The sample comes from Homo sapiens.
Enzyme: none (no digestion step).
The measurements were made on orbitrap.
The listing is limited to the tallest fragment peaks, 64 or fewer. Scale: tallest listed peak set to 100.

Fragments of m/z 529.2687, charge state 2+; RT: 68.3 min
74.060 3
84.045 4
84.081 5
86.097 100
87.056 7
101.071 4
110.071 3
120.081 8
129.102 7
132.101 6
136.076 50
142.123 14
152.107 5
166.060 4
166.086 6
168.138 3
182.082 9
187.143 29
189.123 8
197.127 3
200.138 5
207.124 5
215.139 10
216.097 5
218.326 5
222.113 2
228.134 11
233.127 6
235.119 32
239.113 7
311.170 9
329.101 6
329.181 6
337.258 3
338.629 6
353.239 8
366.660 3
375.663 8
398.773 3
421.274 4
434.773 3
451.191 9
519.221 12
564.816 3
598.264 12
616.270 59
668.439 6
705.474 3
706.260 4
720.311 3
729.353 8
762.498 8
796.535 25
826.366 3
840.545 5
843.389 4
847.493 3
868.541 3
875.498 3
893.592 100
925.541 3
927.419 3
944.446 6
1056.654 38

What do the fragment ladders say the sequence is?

Precursor m/z = 529.2687, charge = 2+, neutral mass = 1056.523 Da.

y series read C-terminus first; origin at water plus a proton (19.018):
y1 166.086: +147.068 = F
y? 519.221: +353.135 = residues left unassigned
y? 616.270: +97.049 = P
y? 729.353: +113.083 = L/I
y? 843.389: +114.036 = N
y? 944.446: +101.057 = T
Last y ion to whole peptide (MH+): 113.08 = L/I

b series, read from the N-terminus, beginning at a proton (1.007):
b2 215.139: +214.132 = a mass that would fit L/I + T
b3 329.181: +114.042 = N

These steps get as far as LTNLP<353.135>F, leaving the gaps open. Read L as L or I.

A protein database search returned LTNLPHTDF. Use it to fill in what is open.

- HTD: calculated 353.134, observed 353.135
Whole peptide: calculated 1056.524 Da, measured 1056.523.

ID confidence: 99%
Peaks accounted for: 166.086 [y1 +F] | 519.221 [y4 +HTD] | 616.270 [y5 +P] | 729.353 [y6 +L] | 843.389 [y7 +N] | 944.446 [y8 +T] | 215.139 [b2 +LT] | 329.181 [b3 +N] | 598.264 [y5-H2O] | 826.366 [y7-NH3] | 927.419 [y8-NH3] | 197.127 [b2-H2O] | 311.170 [b3-H2O] | 187.143 [a2] | 451.191 [PHTD internal] | 74.060 [T immonium] | 86.097 [L/I immonium] | 87.056 [N immonium] | 110.071 [H immonium] | 120.081 [F immonium]